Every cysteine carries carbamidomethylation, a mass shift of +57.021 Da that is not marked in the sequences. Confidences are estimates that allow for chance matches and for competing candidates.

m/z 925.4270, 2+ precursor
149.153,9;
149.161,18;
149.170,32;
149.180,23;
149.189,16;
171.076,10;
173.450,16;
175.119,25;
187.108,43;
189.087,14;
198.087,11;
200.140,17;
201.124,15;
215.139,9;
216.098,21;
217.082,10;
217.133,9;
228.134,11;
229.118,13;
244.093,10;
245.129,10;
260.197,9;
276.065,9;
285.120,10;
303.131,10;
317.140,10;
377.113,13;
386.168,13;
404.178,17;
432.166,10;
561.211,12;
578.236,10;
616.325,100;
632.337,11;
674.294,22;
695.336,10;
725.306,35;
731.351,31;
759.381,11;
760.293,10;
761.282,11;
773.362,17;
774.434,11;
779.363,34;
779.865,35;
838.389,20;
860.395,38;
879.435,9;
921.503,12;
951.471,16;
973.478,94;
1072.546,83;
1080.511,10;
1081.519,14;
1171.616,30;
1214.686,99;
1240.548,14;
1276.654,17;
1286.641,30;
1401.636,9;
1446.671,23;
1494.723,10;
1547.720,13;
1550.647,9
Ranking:
#1 TSNTCDVVLEDCRIPA, probability 0.99
Elemental formula: C74H124N22O29S2 | Monoisotopic mass: 1848.8346 Da | Error: +2.6 ppm | Matched intensity: 50% | Bonds covered: 12 of 15 | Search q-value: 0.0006 | Source protein: Acyl-CoA dehydrogenase, C-terminal domain protein (acdA, D5REL3) | Residues: 204-219 | Measured neutral mass: 1848.839 Da | Peptide ends: one end was not made by the enzyme | Residues whose order the peaks leave open: T1-S2, C12-R13, P15-A16
Peaks accounted for: {"616.33": "y5", "973.48": "y8", "1072.55": "y9", "187.11": "y2", "860.40": "y7", "731.35": "y6", "1171.62": "y10", "1286.64": "y11", "1446.67": "y12", "216.10": "internal NT", "404.18": "b4", "189.09": "b2", "386.17": "b4-H2O", "1547.72": "y13", "377.11": "internal TCD", "561.21": "internal EDCR", "761.28": "b7-NH3", "198.09": "internal NT-H2O", "303.13": "b3", "432.17": "internal DCR", "171.08": "b2-H2O", "317.14": "internal CR", "285.12": "b3-H2O", "760.29": "b7-H2O", "1550.65": "b13", "276.07": "internal CD"}

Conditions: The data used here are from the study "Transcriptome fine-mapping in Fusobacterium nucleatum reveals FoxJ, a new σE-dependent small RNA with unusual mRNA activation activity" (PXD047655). This sample is of Fusobacterium nucleatum subsp. nucleatum ATCC 23726 origin. Sample conditions: strain: ATCC 23726; material: cells; genome: NZ_CP028109.1. Protease for the digest: trypsin. The instrument was Orbitrap Fusion, and the fragmentation method was HCD.